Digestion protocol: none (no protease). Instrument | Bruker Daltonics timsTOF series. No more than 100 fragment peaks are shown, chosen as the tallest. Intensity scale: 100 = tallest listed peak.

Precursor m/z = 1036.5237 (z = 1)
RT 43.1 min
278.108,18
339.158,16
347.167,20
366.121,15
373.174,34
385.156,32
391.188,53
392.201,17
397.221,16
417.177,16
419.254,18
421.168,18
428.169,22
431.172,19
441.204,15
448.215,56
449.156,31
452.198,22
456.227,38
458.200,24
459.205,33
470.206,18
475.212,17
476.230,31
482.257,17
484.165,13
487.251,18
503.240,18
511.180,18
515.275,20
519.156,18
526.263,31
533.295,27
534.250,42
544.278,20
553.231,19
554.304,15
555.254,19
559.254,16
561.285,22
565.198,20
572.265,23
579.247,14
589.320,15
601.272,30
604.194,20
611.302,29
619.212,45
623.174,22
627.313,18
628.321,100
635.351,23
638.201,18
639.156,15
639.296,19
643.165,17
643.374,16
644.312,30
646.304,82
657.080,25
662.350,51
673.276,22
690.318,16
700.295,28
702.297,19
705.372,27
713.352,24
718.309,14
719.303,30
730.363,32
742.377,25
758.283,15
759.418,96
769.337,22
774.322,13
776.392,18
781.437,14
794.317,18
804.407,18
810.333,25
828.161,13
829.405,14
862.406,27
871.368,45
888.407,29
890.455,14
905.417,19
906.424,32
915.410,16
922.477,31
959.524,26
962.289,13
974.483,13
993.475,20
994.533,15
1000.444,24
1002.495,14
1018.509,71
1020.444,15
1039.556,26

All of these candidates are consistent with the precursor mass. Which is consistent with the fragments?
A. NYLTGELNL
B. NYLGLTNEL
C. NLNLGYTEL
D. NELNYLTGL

The answer is NYLGLTNEL, option B. b and y ions with a match: 5 for A, 11 for B, 3 for C and 2 for D.

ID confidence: confident
Annotation: 628.321 y6-H2O, 759.418 y7, 1018.509 precursor-H2O, 448.215 b4, 391.188 b3, 662.350 b6, 459.205 y4-NH3, 922.477 y8, 476.230 y4, 644.312 b6-H2O, 888.407 b8-NH3, 533.295 a5, 742.377 y7-NH3, 572.265 y5-NH3, 561.285 b5, 544.278 b5-NH3, 431.172 b4-NH3, 905.417 b8, 776.392 b7, 278.108 b2, 589.320 y5